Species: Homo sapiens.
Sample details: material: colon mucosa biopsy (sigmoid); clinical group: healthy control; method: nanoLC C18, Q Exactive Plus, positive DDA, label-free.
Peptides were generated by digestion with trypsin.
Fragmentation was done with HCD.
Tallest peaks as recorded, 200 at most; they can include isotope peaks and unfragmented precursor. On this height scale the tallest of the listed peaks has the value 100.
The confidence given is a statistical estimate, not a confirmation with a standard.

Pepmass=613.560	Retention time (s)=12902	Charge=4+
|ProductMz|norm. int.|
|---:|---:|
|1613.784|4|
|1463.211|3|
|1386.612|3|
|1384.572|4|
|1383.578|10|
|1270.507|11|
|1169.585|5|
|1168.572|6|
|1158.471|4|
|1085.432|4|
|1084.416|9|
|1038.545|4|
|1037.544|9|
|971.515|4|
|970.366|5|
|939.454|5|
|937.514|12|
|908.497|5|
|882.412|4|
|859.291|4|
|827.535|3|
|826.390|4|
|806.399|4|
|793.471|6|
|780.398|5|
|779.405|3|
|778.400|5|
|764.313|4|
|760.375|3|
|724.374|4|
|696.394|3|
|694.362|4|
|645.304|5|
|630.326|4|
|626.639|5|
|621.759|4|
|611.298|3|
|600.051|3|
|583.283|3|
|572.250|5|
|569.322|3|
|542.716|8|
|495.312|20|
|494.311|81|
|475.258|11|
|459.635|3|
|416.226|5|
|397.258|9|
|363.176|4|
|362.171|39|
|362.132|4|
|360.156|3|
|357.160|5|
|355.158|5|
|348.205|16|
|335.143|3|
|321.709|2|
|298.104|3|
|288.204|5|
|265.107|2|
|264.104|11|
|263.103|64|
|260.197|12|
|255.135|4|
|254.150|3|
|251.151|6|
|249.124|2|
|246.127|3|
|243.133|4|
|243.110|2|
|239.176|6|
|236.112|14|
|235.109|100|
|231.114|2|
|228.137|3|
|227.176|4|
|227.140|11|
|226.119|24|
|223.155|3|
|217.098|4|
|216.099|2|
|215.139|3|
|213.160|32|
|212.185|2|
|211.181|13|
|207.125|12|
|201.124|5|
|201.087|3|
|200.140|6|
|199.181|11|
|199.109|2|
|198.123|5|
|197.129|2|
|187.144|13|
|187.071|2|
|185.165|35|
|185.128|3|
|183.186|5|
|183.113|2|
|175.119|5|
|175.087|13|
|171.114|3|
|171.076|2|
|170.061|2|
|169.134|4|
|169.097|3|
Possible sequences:
1. DFVLVPQMSQHMEDWIPHLK via the M+1 peak 90%
PTMs: none; Monoisotopic mass: 2449.1923 Da; Protein's organism: Homo sapiens; Neutral mass: 2450.211 Da (M+1 peak)
Peak identities: int. VP-CO = 169.134, int. VL-CO = 185.165, int. VP = 197.129, int. PQ-CO = 198.123, int. VL = 213.160, int. SQ = 216.099, int. HL-CO = 223.155, int. PQ = 226.119, a2 = 235.109, a2 13C = 236.112, int. HL = 251.151, y2 = 260.197, b2 = 263.103, b2 13C = 264.104, b2 13C2 = 265.107, int. IPH = 348.205, int. PQM = 357.160, b3 = 362.171, b3 13C = 363.176, y3 = 397.258, b4 = 475.258, y4 = 494.311, y4 13C = 495.312, int. PQMSQ = 572.250, y6 = 793.471, y13++ = 826.390, y7 = 908.497, y8 = 1037.544, y8 13C = 1038.545, y9 = 1168.572, y9 13C = 1169.585